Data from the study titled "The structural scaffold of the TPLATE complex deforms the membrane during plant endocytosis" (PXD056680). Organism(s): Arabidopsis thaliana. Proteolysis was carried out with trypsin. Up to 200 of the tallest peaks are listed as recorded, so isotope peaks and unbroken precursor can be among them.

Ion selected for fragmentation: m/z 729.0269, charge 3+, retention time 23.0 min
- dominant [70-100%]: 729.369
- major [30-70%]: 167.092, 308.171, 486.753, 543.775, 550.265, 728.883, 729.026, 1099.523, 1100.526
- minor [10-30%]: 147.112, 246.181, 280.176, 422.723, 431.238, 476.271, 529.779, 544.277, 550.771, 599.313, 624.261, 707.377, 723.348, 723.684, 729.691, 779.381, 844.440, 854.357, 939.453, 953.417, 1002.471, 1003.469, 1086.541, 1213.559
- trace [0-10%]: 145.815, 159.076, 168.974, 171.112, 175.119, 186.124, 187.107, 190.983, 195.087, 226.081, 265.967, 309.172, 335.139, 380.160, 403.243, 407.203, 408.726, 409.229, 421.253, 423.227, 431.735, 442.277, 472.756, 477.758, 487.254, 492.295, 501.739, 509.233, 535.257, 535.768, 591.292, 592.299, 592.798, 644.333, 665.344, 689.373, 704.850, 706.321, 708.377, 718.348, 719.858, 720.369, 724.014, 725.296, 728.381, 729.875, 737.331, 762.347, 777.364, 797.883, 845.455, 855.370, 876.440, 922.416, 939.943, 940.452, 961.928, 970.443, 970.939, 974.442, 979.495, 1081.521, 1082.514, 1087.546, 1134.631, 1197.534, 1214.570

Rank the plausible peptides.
{"H(+57.02)ILATNHQNPPQADDTEVK": "85%", "(+57.02)-HILATNHQNPPQADDTEVK": "5%"}

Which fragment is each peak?
147.112 (y1), 167.092 (a1), 246.181 (y2), 280.176 (a2), 308.171 (b2), 309.172 (b2 isotope), 403.243 (b3-18), 421.253 (b3), 422.723 (b7(2+)), 423.227 (b7(2+) isotope), 476.271 (y4), 486.753 (b8(2+)), 487.254 (b8(2+) isotope), 492.295 (b4), 501.739 (y9(2+)), 509.233 (int PPQAD), 535.257 (b9-17(2+)), 543.775 (b9(2+)), 544.277 (b9(2+) isotope), 550.265 (y10(2+)), 550.771 (y10(2+) isotope), 591.292 (y5), 592.299 (b10(2+)), 592.798 (b10(2+) isotope), 624.261 (int PPQADD), 689.373 (b6-18), 704.850 (b12(2+)), 706.321 (y6), 707.377 (b6), 708.377 (b6 isotope), 723.348 (precursor-17(3+)), 723.684 (precursor-17(3+) isotope), 724.014 (precursor-17(3+) 2nd isotope), 729.026 (precursor(3+)), 777.364 (y7), 797.883 (b14(2+)), 844.440 (b7), 939.453 (y17(2+)), 961.928 (b17-17(2+)), 970.443 (b17(2+)), 970.939 (b17(2+) isotope), 1002.471 (y9), 1003.469 (y9 isotope), 1081.521 (y10-18), 1086.541 (b9), 1087.546 (b9 isotope), 1099.523 (y10), 1100.526 (y10 isotope), 1213.559 (y11), 1214.570 (y11 isotope)

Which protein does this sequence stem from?
Protein kinase domain-containing protein (At1g16270, A0A5S9UQU0), residues 486 to 504 (shared; other genes: 2).

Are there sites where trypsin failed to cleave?
No.